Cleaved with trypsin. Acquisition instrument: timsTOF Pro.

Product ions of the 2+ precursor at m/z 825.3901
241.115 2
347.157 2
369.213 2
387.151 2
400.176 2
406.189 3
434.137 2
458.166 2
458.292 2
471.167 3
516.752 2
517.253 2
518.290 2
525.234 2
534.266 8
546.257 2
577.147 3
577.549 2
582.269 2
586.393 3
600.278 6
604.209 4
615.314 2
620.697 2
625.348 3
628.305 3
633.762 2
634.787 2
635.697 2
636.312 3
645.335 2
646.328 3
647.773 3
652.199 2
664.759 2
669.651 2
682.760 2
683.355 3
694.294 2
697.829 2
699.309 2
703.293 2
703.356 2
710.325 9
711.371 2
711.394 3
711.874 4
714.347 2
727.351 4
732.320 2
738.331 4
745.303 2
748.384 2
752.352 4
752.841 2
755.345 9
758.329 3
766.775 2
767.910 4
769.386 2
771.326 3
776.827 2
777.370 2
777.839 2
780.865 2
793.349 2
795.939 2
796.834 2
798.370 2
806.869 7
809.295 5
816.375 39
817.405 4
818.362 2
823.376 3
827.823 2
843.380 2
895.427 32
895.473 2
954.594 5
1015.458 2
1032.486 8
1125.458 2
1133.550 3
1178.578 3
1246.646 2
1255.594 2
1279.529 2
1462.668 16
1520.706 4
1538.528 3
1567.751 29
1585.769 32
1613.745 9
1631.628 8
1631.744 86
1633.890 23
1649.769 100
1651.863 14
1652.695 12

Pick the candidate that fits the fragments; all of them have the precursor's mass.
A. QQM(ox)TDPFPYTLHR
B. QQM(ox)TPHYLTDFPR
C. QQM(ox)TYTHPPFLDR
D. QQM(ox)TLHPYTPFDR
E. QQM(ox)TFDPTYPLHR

The answer is D, QQM(ox)TLHPYTPFDR.

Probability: 0.99
Labelled peaks: y4 534.266; y6 798.370; y7 895.427; y8 1032.486; y8++ 516.752; b6 755.345; b8 1015.458; b12++ 738.331; y12-H2O++ 752.352; y12-NH3++ 752.841; b5-H2O 600.278; a6 727.351; precursor-H2O++ 816.375; precursor 1649.769; y8++ iso1 517.253